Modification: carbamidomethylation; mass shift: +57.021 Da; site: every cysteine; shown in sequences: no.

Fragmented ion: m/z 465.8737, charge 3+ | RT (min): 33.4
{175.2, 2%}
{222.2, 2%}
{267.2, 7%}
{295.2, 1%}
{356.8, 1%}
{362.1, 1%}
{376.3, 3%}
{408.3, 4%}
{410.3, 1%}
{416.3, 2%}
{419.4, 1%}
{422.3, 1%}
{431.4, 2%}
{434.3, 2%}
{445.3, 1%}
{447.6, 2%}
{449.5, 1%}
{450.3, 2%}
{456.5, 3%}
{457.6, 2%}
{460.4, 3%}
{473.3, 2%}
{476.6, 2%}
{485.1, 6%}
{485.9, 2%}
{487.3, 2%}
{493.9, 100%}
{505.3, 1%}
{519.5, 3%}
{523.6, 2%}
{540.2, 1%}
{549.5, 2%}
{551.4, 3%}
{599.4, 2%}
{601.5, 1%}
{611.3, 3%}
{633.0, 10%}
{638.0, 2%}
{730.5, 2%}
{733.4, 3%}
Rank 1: MYDPRGGQDNSR
Match probability: 99%
Alternative assignments: none
Calculated mass: 1394.5997 Da
Share of listed intensity explained: 67%
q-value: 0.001
Source protein: Glutamine synthetase (LOC110087437, A0A6J0UVP6)
Protein's organism: Pogona vitticeps
Precursor neutral mass: 1394.599 Da
Stretches of unproven order: P4-R5, G6-D9, N10-S11
Ions assigned: a2 at 267.2, y3 at 376.3, y4-18 at 473.3, y9(2+) at 493.9, y10(2+) at 551.4, b11(2+) at 611.3, y11(2+) at 633.0, y7 at 733.4

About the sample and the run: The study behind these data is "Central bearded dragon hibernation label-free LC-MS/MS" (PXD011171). Sampled organism(s): Pogona vitticeps. Proteins were proteolysed with trypsin. Instrument used: Orbitrap Fusion Lumos. Fragment tolerance: 0.5 m/z.